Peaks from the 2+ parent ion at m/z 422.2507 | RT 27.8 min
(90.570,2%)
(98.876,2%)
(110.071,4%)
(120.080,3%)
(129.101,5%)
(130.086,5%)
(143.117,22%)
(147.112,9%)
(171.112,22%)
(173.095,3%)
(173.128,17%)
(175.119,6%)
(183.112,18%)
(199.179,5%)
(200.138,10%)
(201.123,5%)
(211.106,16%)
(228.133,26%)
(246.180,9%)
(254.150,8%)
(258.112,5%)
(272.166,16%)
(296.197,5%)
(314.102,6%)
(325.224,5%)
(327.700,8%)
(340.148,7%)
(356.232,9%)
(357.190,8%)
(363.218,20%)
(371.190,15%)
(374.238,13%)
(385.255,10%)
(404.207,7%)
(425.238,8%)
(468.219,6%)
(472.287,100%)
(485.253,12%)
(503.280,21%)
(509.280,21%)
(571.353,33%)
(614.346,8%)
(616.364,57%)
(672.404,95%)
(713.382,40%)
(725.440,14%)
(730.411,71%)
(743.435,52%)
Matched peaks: y1 +K = 147.112, y2 +V = 246.180, y3 +Q = 374.238, y4 +E = 503.280, y5 +L = 616.364, y6 +N = 730.411, b2 +LN = 228.133, y1-H2O = 129.101, y1-NH3 = 130.086, y6-NH3 = 713.382, y6-NH3(2+) = 357.190, b2-NH3 = 211.106, a2 = 200.138, internal LEQ = 371.190
Possible identities:
1. LNLEQVK - secure
Modified residues: none
Elemental formula: C37H66N10O12
Theoretical neutral mass: 842.4862 Da
Error: +0.8 ppm
Explained intensity: 35%
Taxon: Drosophila melanogaster
Precursor neutral mass: 842.487 Da
Order taken from the database: none

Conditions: Species sampled: Drosophila melanogaster. Affinity purification coupled to mass spectrometry was used to identify proteins associated with four Polycomb Response Element DNA-binding factors (Combgap, Psq, Zeste and Adf1) in Drosophila. Nuclear extracts from S2 cells were immunoprecipitated with polyclonal antibodies against each factor or with non-immune rabbit IgG as a control, each in triplicate. Recorded for this sample: strain: S2 cells; material: nuclear extract; extract: immunoprecipitation eluate. The proteins underwent trypsin digestion. Data acquired on Orbitrap Fusion Lumos.